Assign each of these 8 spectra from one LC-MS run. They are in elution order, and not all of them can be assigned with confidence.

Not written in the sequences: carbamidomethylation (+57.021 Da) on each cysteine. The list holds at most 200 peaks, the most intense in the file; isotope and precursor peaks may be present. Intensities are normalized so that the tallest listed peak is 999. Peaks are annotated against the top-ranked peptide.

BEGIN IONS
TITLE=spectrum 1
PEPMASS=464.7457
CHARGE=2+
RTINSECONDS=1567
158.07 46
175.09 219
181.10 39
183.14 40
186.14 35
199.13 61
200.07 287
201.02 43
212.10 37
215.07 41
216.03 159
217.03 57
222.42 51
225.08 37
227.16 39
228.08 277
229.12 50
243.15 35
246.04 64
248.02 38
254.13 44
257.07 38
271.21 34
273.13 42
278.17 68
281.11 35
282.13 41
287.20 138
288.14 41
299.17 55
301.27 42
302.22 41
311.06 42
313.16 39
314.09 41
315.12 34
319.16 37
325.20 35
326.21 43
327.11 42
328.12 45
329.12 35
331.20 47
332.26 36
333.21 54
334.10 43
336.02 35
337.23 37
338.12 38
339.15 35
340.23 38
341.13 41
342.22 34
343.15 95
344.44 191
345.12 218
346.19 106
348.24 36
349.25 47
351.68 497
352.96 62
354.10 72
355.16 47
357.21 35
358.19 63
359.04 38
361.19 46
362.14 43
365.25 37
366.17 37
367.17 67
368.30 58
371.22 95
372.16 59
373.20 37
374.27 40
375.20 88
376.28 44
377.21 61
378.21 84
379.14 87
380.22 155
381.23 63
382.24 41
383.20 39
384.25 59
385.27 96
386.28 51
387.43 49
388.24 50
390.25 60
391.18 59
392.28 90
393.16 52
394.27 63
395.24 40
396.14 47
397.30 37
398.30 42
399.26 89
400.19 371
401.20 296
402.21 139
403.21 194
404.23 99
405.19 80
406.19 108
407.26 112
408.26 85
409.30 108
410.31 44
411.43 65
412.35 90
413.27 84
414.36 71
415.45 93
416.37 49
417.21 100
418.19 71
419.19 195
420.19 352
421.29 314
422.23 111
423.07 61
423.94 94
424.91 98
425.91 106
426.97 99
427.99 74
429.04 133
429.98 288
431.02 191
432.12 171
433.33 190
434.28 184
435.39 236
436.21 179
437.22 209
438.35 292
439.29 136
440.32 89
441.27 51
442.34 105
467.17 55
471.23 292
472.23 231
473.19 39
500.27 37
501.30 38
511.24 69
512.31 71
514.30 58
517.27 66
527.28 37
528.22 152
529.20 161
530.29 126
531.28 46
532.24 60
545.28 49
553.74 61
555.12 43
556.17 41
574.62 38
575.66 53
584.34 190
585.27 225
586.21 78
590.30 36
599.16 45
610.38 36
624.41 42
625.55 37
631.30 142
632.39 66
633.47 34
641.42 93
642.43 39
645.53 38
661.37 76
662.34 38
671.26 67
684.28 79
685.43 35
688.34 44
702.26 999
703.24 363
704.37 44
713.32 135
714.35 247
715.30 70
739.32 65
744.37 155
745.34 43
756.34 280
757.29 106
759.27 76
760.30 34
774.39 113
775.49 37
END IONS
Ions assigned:
- y1, 175.09
- b2, 216.03
- y2-H2O, 228.08
- b3-NH3, 328.12
- y3, 343.15
- b3, 345.12
- y4, 400.19
- y5, 471.23
- b5-H2O, 511.24
- b5, 529.20
- y6, 584.34
- y7, 713.32
Peptide candidates:
- SQEIAGPAR (confident)
Modifications: none
Theoretical neutral mass: 927.4774 Da
Share of listed intensity explained: 12%
Backbone bonds with an ion: 6 of 8

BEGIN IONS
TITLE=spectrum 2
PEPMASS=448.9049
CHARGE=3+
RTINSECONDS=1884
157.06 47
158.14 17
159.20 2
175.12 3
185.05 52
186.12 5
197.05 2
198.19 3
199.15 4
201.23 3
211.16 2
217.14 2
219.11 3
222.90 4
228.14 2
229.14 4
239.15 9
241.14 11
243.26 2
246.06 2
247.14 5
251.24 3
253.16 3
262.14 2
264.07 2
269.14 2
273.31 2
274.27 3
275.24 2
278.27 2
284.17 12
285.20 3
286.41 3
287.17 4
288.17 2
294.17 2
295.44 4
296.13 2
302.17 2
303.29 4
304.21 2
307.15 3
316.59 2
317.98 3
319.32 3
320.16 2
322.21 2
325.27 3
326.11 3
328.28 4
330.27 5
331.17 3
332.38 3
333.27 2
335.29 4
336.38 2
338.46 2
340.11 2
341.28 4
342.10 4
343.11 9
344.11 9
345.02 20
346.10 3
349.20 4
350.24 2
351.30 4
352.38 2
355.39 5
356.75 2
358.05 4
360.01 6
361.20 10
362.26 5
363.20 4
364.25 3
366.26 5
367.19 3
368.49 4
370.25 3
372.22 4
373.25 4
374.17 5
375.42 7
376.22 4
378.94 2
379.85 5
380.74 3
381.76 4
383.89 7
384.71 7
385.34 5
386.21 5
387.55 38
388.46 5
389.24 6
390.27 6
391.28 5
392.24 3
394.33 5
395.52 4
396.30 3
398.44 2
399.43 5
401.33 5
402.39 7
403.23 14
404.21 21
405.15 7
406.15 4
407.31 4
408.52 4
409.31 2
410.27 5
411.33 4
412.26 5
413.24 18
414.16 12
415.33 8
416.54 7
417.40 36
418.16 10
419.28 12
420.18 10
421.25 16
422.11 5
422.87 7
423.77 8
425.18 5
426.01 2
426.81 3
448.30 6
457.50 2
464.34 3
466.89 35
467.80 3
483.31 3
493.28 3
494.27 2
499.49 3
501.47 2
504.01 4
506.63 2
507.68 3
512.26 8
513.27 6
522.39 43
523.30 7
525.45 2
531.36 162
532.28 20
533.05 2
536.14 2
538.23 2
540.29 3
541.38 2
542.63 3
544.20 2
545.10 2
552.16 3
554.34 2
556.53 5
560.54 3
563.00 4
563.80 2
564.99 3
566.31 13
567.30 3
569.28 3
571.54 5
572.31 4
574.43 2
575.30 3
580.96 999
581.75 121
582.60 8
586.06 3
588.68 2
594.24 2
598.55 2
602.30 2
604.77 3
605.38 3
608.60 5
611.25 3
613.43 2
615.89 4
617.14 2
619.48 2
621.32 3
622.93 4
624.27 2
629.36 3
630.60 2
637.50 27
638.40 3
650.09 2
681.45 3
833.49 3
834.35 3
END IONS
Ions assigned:
- a2, 157.06
- b2, 185.05
- y11(3+), 387.55
- y8(2+), 417.40
- y9(2+), 466.89
- y10-H2O(2+), 522.39
- y10(2+), 531.36
- y11(2+), 580.96
- y12(2+), 637.50
Peptide candidates:
- ALVEVGGEEDAKK (fairly confident)
Modifications: none
Theoretical neutral mass: 1343.6933 Da
Share of listed intensity explained: 60%
Backbone bonds with an ion: 5 of 12

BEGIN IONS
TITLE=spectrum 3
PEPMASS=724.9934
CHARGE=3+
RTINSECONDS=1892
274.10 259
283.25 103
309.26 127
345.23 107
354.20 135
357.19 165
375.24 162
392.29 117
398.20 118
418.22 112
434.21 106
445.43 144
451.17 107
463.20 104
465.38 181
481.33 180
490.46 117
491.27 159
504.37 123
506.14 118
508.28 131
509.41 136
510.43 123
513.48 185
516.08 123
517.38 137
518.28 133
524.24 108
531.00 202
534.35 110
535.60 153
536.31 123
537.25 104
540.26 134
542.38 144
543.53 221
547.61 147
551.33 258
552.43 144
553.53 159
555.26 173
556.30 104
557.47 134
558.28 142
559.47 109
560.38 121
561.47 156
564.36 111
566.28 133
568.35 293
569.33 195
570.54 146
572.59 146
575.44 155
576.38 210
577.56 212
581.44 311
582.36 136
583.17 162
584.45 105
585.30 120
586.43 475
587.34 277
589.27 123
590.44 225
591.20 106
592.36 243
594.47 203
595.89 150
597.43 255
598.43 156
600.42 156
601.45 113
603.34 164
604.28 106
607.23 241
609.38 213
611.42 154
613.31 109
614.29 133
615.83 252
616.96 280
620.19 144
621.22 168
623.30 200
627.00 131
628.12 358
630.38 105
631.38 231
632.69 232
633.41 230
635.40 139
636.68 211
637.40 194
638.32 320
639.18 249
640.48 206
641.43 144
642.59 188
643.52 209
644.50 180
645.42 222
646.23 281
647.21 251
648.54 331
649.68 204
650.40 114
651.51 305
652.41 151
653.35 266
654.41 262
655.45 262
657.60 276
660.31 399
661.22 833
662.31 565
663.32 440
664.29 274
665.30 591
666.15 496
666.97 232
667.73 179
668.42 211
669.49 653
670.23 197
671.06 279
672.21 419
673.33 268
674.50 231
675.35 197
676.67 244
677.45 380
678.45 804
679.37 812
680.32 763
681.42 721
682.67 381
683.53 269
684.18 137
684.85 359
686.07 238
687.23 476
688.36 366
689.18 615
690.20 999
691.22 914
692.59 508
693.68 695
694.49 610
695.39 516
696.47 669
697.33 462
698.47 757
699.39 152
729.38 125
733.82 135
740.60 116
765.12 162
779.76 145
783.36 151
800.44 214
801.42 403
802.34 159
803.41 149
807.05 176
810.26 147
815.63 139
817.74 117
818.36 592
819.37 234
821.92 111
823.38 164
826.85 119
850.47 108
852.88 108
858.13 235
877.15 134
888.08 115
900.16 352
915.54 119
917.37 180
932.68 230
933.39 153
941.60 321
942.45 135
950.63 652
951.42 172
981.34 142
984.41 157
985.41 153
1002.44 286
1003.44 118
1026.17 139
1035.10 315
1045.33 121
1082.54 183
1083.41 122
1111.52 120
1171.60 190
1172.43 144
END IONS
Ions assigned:
- y3, 274.10
- y4, 375.24
- b12(2+), 586.43
- b14(2+), 678.45
- y7 or b8, 690.20
- y8 or b9, 818.36
- b18(2+), 900.16
- b19(2+), 950.63
- y10, 1002.44
- y10 isotope, 1003.44
Peptide candidates:
- ATANSGTSQPQQPSQEGETPAS (tentative)

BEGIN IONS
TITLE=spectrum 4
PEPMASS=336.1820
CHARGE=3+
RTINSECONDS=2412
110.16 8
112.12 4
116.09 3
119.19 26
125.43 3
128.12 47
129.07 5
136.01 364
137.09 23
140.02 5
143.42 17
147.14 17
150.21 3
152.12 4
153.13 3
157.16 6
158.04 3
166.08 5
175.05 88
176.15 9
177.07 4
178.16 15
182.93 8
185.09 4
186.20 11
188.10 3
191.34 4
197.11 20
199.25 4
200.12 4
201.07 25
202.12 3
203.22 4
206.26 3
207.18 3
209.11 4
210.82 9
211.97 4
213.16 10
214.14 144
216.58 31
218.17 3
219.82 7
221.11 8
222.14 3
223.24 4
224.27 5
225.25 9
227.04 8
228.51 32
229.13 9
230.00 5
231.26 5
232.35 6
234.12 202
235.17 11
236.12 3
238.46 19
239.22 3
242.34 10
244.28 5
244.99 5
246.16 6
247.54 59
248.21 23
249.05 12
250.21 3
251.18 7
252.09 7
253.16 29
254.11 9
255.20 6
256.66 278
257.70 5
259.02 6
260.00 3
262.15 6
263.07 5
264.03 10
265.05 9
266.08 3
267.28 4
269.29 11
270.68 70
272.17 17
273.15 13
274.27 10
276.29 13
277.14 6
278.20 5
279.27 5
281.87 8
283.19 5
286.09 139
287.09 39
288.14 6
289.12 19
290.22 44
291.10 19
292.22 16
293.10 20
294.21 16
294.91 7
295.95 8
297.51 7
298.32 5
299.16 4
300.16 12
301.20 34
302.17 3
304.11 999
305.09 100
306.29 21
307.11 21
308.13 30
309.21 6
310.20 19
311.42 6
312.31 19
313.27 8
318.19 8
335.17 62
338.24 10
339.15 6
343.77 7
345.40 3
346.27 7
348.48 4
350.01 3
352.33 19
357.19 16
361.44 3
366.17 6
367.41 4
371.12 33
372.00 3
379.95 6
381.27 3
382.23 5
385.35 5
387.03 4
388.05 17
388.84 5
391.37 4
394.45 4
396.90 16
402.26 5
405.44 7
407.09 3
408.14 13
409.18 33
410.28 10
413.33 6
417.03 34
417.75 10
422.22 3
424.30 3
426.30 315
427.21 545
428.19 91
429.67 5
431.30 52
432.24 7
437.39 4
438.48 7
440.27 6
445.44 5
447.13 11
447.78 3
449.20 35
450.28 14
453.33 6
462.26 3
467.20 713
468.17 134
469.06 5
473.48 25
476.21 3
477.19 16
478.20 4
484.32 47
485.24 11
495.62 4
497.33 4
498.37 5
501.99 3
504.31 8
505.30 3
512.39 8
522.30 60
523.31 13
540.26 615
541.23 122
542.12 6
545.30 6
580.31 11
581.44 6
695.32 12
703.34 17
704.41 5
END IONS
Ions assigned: -
Peptide candidates: no confident match

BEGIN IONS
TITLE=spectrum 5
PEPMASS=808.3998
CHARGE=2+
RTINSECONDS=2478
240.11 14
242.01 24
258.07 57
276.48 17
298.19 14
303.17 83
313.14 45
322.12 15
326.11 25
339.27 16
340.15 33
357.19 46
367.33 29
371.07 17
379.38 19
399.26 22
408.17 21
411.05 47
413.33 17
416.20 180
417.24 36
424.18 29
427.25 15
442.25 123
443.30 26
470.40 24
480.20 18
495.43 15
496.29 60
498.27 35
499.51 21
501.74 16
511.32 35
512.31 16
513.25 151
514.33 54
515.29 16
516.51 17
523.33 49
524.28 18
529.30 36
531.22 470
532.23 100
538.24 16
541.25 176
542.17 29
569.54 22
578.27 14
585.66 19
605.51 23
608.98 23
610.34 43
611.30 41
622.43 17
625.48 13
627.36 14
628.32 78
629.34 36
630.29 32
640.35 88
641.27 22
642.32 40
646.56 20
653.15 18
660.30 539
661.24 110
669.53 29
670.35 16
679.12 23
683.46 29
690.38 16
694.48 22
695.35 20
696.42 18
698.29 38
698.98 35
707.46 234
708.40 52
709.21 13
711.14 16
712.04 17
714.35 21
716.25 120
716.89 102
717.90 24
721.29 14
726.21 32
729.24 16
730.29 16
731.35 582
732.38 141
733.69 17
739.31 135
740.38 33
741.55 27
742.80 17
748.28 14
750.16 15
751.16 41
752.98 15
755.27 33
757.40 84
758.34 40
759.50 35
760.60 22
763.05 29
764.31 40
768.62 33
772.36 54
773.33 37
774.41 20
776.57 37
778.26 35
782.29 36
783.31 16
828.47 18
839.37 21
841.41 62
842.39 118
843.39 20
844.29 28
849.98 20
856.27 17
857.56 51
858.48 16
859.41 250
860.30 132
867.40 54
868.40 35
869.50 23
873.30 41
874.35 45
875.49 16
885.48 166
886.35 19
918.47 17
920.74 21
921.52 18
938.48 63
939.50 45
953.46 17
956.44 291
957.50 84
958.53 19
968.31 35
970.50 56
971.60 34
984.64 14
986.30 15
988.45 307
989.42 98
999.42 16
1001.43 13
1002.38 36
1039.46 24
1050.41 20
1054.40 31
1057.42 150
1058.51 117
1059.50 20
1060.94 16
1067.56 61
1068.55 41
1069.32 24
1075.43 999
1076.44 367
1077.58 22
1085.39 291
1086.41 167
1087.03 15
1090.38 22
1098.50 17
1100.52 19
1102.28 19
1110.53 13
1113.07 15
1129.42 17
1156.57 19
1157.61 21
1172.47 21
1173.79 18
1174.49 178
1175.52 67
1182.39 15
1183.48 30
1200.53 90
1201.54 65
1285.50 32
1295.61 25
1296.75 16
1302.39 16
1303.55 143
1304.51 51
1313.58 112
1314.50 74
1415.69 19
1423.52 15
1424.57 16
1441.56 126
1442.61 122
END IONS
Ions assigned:
- y2, 303.17
- b3, 313.14
- y3, 416.20
- y3 isotope, 417.24
- b4-H2O, 424.18
- b4, 442.25
- b4 isotope, 443.30
- a5 or y4-H2O, 513.25
- b5-H2O, 523.33
- y4, 531.22
- y4 isotope, 532.23
- b5, 541.25
- b5 isotope, 542.17
- b6-H2O, 610.34
- b6, 628.32
- b6 isotope, 629.34
- y5-H2O, 642.32
- y5, 660.30
- y5 isotope, 661.24
- y12-H2O(2+), 707.46
- y6-NH3, 714.35
- y12(2+), 716.25
- y6, 731.35
- y6 isotope, 732.38
- b7-H2O, 739.31
- b7, 757.40
- b7 isotope, 758.34
- y7-H2O, 841.41
- y7-NH3, 842.39
- y7-NH3 isotope, 843.39
- y7, 859.41
- y7 isotope, 860.30
- b8-H2O, 867.40
- b8, 885.48
- b8 isotope, 886.35
- b9-H2O, 938.48
- b9, 956.44
- b9 isotope, 957.50
- y8-H2O, 970.50
- y8-H2O isotope, 971.60
- y8, 988.45
- y8 isotope, 989.42
- y9-H2O, 1057.42
- y9-H2O isotope, 1058.51
- y9, 1075.43
- y9 isotope, 1076.44
- b10, 1085.39
- b10 isotope, 1086.41
- y10, 1174.49
- y10 isotope, 1175.52
- b11-NH3, 1183.48
- b11, 1200.53
- b11 isotope, 1201.54
- b12-H2O, 1295.61
- b12-H2O isotope, 1296.75
- y11, 1303.55
- y11 isotope, 1304.51
- b12, 1313.58
- b12 isotope, 1314.50
- b13, 1441.56
- b13 isotope, 1442.61
Peptide candidates:
- ALQEVSEQAEDLQR (confident)
Modifications: none
Theoretical neutral mass: 1614.7849 Da
Share of listed intensity explained: 71%
Backbone bonds with an ion: 12 of 13

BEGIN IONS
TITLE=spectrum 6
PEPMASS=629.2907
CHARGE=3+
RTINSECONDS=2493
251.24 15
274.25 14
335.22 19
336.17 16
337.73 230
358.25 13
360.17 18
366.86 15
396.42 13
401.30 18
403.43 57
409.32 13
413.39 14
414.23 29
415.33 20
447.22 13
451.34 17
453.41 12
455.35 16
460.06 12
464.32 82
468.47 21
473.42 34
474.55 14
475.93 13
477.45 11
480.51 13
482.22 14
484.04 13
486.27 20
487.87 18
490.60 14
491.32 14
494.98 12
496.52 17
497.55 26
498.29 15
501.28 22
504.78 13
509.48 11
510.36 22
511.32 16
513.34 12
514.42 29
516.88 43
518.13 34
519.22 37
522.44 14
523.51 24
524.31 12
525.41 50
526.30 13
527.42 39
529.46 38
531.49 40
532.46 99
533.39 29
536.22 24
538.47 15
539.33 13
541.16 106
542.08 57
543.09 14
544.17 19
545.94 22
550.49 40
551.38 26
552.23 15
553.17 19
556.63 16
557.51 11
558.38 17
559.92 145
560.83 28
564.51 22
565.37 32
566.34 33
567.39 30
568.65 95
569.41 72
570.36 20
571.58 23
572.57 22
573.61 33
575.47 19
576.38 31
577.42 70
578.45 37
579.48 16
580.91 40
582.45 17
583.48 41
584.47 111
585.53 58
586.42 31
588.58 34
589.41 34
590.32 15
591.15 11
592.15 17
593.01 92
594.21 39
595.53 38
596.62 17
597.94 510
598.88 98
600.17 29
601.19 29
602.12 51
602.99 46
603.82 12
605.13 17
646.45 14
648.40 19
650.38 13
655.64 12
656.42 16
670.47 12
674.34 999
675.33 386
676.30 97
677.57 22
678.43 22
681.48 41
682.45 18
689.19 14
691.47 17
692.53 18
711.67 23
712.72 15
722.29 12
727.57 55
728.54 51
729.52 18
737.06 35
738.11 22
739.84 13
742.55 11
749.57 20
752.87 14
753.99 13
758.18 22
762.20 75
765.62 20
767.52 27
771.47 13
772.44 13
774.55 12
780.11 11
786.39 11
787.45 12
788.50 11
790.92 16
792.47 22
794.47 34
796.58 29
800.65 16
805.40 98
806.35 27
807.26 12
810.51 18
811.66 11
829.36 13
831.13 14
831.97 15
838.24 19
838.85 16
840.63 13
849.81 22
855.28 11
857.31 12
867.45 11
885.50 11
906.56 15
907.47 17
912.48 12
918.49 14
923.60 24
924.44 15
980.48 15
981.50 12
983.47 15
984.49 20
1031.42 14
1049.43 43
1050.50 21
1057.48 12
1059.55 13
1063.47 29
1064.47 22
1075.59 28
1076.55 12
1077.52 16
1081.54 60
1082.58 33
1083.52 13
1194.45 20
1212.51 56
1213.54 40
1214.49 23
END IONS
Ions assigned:
- y5(2+), 337.73
- b3, 414.23
- y3, 464.32
- b10-H2O(2+), 532.46
- b10(2+), 541.16
- b11-H2O(2+), 597.94
- y5, 674.34
- y5 isotope, 675.33
- b7, 794.47
- y6, 805.40
- y6 isotope, 806.35
- b10, 1081.54
- b10 isotope, 1082.58
- b11, 1212.51
- b11 isotope, 1213.54
Peptide candidates:
- LYHPPGEEGTMPLECR (fairly confident)
Modifications: only the fixed ones
Theoretical neutral mass: 1884.8499 Da
Share of listed intensity explained: 38%
Backbone bonds with an ion: 5 of 15

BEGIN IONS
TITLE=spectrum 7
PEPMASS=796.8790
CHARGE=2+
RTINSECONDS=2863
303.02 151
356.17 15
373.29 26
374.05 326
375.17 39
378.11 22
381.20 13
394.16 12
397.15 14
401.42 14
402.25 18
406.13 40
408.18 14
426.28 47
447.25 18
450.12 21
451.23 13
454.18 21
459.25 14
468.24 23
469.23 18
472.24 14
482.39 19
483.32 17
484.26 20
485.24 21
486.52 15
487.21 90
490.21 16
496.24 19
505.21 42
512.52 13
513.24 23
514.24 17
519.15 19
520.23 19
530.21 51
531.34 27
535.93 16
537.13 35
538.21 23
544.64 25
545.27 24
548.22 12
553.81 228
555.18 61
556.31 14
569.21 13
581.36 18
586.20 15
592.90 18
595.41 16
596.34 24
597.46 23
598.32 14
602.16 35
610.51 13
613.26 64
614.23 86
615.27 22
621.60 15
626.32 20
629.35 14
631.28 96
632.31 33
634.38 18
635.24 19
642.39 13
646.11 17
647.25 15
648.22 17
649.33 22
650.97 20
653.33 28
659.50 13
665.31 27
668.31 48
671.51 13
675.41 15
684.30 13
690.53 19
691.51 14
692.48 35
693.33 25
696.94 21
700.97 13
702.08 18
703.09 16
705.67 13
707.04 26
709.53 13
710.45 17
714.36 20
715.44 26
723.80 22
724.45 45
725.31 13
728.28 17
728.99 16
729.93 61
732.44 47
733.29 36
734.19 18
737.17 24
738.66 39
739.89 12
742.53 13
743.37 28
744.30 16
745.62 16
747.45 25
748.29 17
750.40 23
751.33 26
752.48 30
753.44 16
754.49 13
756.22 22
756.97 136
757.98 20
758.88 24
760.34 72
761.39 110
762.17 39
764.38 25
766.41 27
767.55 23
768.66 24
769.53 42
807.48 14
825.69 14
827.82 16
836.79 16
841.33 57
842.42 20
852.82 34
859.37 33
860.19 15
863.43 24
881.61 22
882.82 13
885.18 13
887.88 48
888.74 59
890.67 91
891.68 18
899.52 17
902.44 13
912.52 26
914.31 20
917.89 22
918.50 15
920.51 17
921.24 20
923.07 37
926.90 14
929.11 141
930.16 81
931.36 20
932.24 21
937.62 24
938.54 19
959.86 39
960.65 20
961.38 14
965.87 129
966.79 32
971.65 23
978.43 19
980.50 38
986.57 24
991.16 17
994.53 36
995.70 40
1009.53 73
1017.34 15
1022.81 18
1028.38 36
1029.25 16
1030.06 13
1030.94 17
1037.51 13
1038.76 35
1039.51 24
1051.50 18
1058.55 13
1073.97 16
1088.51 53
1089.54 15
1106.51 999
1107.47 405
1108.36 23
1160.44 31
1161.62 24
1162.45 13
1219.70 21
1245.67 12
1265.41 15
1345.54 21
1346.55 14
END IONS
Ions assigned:
- b2, 303.02
- b3, 374.05
- b3 isotope, 375.17
- b4, 487.21
- y9(2+), 553.81
- y7, 912.52
- y8, 1009.53
- y9, 1106.51
- y9 isotope, 1107.47
- y10, 1219.70
- b11, 1345.54
- b11 isotope, 1346.55
Peptide candidates:
- (+42.01)-MEAIPPEYDKETK (fairly confident)
Modifications: acetylation on the N-terminus
Theoretical neutral mass: 1591.7440 Da
Share of listed intensity explained: 32%
Backbone bonds with an ion: 6 of 12

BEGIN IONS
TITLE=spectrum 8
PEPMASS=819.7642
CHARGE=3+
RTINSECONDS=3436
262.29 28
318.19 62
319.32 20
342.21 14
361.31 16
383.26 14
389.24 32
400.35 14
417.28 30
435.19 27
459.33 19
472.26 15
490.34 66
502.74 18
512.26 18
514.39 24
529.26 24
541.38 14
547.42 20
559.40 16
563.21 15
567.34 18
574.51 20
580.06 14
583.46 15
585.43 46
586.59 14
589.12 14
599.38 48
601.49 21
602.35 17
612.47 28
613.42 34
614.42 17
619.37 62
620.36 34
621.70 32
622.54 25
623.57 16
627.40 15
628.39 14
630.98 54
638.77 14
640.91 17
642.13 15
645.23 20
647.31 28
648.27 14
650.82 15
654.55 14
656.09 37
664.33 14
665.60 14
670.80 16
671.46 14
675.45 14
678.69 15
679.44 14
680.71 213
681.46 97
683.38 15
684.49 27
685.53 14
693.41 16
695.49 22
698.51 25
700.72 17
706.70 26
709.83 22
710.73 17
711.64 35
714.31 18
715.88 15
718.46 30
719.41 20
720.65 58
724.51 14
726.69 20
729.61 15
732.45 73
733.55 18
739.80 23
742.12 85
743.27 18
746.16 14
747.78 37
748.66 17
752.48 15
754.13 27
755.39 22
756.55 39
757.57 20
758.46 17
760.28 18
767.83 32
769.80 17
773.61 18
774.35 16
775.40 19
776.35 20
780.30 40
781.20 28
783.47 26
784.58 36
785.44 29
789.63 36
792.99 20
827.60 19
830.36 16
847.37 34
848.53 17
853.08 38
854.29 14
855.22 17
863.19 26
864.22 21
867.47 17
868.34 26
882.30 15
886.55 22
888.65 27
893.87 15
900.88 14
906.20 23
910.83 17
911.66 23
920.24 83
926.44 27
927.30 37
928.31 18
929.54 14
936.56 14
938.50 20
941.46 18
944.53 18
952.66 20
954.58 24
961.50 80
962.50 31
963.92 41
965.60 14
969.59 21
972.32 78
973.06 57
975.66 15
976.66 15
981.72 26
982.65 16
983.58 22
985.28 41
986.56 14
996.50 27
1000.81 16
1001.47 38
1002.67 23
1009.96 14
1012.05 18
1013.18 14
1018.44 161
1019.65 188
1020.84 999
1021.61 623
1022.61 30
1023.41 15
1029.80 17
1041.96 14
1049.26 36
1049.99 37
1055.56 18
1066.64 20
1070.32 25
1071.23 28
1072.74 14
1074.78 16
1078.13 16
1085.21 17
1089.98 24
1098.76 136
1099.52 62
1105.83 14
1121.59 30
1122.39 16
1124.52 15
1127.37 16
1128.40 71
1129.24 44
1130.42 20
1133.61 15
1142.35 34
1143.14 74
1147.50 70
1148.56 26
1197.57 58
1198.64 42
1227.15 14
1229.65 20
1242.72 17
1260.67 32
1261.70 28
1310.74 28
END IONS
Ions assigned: -
Peptide candidates: no peptide assigned

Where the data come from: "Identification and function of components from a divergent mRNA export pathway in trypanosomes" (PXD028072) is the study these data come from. Species sampled: Trypanosoma cruzi Dm28c. The sample: strain: Dm28c; treatment: pull-down bait TcSub2. The peptides come from proteins digested with trypsin. Measurements were performed with LTQ Orbitrap XL ETD as the instrument. Fragment tolerance: 0.5 m/z.